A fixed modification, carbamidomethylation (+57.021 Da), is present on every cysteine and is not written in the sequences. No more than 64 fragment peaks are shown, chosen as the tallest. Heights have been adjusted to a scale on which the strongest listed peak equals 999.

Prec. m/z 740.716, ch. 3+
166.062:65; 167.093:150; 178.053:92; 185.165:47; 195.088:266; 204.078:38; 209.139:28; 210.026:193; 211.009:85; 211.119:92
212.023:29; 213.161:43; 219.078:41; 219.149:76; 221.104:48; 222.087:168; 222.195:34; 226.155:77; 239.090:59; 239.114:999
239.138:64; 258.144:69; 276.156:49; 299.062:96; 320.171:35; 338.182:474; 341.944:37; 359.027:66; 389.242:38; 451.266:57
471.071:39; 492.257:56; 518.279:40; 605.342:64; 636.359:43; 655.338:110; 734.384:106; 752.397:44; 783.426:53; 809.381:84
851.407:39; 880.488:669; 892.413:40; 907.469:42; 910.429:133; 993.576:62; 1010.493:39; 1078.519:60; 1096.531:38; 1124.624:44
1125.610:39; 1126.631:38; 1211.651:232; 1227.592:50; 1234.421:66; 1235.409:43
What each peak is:
mz,ion
185.17,internal VL-CO
211.12,a2
213.16,internal VL
219.08,internal SM
221.10,b2-H2O
226.16,internal PK
239.11,b2
258.14,y2-H2O
276.16,y2
320.17,b3-H2O
338.18,b3
389.24,y3
451.27,b4
492.26,internal PKHE
518.28,y4
605.34,internal PKHEL
655.34,y5
734.38,internal PKHELE
783.43,y6
809.38,b7
880.49,y7
892.41,b8-H2O
910.43,b8
993.58,y8
1078.52,b10-H2O
1096.53,b10
1124.62,y9
1211.65,y10
ID: THVLEDNTVSMIPKHELEK (very high, 99%)
Mods: none
Formula: C96H158N26O32S
Calculated monoisotopic mass: 2219.1256 Da
Share of listed intensity explained: 66%
Bonds covered: 14 of 18
Source protein: Uncharacterized protein (LtaPh_1507700, A0A640KDV4)
Location: 72-90
Taxon: Leishmania tarentolae
Observed mass: 2219.126 Da
Order taken from the database: T1-H2, E5-N7, E18-K19

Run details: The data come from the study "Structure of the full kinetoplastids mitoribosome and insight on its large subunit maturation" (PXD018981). Organisms in this study: Leishmania tarentolae and Trypanosoma cruzi cruzi. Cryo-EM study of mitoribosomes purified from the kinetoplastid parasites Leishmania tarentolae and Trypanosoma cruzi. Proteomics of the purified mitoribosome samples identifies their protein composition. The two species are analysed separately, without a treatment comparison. Digestion protease: trypsin. Mass spectrometer used: Q Exactive.